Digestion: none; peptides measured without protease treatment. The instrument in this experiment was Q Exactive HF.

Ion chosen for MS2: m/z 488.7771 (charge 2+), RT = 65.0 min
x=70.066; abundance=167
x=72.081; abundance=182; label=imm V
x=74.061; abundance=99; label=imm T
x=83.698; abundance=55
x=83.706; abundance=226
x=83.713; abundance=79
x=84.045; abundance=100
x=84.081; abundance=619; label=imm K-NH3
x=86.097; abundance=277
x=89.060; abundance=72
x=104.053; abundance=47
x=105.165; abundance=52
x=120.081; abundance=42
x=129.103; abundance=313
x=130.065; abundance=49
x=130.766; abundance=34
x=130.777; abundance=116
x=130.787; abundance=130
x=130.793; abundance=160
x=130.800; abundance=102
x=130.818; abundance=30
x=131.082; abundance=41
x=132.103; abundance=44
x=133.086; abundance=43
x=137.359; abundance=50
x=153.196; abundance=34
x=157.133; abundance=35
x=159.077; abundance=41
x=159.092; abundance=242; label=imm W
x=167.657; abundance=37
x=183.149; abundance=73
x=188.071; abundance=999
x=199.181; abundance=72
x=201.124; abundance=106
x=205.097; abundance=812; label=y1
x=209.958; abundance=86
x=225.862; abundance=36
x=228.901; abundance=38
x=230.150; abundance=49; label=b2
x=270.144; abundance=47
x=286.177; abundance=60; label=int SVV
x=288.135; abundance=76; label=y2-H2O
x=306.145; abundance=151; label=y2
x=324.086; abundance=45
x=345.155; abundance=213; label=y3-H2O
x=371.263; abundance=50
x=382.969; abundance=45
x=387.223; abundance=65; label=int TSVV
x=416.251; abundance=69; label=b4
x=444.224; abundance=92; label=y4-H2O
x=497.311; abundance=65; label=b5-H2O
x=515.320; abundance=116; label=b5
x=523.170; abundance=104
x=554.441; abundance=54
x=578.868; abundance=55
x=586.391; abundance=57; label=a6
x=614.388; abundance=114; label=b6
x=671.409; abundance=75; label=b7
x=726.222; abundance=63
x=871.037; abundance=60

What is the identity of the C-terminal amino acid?
W = tryptophan.

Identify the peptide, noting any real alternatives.
1. KTSVVVGTW: 0.99

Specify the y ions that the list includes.
y1 and y2.